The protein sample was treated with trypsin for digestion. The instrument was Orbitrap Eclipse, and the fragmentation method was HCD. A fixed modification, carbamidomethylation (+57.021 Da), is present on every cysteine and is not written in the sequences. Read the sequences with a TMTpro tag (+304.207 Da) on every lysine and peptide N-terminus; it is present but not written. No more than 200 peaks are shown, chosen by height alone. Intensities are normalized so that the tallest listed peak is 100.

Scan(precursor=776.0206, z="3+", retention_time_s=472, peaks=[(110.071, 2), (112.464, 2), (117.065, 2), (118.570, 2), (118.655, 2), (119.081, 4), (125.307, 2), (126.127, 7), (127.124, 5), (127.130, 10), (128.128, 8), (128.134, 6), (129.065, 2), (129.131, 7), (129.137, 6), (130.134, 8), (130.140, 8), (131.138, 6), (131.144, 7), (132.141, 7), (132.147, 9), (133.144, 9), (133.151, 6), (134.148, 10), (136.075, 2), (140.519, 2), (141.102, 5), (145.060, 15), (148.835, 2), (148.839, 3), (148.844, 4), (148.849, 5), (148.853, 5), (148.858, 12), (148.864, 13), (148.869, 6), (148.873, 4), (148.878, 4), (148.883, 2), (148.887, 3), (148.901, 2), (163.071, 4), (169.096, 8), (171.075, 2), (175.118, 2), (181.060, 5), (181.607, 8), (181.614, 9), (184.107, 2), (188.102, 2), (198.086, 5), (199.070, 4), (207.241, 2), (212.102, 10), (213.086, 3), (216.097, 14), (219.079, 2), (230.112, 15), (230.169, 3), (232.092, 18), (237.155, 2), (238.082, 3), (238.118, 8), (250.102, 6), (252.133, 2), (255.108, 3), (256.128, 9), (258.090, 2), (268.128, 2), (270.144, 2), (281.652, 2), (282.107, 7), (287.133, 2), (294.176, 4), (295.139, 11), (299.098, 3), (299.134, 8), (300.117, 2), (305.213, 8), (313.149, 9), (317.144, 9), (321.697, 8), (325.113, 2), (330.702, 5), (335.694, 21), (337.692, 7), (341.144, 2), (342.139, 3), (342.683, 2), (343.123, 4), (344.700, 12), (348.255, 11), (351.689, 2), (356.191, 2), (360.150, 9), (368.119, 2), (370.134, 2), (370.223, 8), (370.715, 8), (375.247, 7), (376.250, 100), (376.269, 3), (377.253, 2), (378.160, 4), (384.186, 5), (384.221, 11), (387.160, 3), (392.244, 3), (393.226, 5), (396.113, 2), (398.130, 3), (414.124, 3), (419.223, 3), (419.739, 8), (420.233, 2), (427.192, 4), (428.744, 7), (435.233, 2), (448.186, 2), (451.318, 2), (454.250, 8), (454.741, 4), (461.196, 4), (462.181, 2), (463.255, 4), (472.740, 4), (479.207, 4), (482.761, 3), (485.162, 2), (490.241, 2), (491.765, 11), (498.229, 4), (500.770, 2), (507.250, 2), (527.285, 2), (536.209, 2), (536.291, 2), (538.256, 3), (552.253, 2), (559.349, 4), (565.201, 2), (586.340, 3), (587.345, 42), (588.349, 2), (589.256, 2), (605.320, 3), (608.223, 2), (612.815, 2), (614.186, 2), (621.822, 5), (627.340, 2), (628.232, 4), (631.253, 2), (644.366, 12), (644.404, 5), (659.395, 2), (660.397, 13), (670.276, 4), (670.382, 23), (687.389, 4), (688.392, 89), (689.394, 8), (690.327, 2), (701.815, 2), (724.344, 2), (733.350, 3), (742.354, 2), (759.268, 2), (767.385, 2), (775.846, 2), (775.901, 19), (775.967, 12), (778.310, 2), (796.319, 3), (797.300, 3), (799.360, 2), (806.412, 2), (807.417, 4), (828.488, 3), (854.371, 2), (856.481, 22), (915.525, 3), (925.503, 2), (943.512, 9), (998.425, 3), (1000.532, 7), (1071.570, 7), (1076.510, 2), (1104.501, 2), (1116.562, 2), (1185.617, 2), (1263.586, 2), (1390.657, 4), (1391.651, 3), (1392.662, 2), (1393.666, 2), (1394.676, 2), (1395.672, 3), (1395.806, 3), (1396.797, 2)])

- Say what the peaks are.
  y2+ = 163.071; y3+ = 250.102; y4+ = 378.160; y5+ = 479.207; b1+ = 376.250; b3+ = 587.345; b4+ = 688.392; b6+ = 856.481; b7+ = 943.512; b8+ = 1000.532; b9+ = 1071.570; b10+ = 1185.617; y2-H2O+ = 145.060; y3-H2O+ = 232.092; y4-H2O+ = 360.150; y5-H2O+ = 461.196; y5-NH3+ = 462.181; y6-H2O+ = 589.256; b4-H2O+ = 670.382; b7-H2O+ = 925.503; a1+ = 348.255; a3+ = 559.349; a4+ = 660.397; a6+ = 828.488; internal-GA = 129.065; internal-PA-CO = 141.102; internal-PA = 169.096; internal-PN-CO = 184.107; internal-NT-CO = 188.102; internal-NT-H2O = 198.086; internal-PN = 212.102; internal-NT = 216.097; internal-SM = 219.079; internal-QT = 230.112; internal-PAS-H2O = 238.118; internal-TPA-H2O = 252.133; internal-PAS = 256.128; internal-TPA = 270.144; internal-ASGA = 287.133; internal-PNT-H2O = 295.139; internal-SQT-H2O = 299.134; internal-PNT = 313.149; internal-SQT = 317.144; internal-NTPA = 384.186; internal-MSQT = 448.186; internal-PASGAN = 498.229; cleaved tag = 305.213; reporter ion = 126.127; reporter ion = 127.124; reporter ion = 127.130; reporter ion = 128.128; reporter ion = 128.134; reporter ion = 129.131; reporter ion = 129.137; reporter ion = 130.134; reporter ion = 130.140; reporter ion = 131.138; reporter ion = 131.144; reporter ion = 132.141; reporter ion = 132.147; reporter ion = 133.144; reporter ion = 133.151; reporter ion = 134.148; b1+ isotope = 377.253; b3+ isotope = 588.349; b4+ isotope = 689.394

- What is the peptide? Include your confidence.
  APNTPASGANGDGSMSQTQSGS, 0.99

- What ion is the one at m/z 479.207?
  The peak at m/z 479.207 is y5+: the last 5 residues (TQSGS), charge 1+.

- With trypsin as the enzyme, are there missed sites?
  No missed sites.

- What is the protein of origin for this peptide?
  Protease 1 (P15636, Achromobacter lyticus), residues 287 to 308.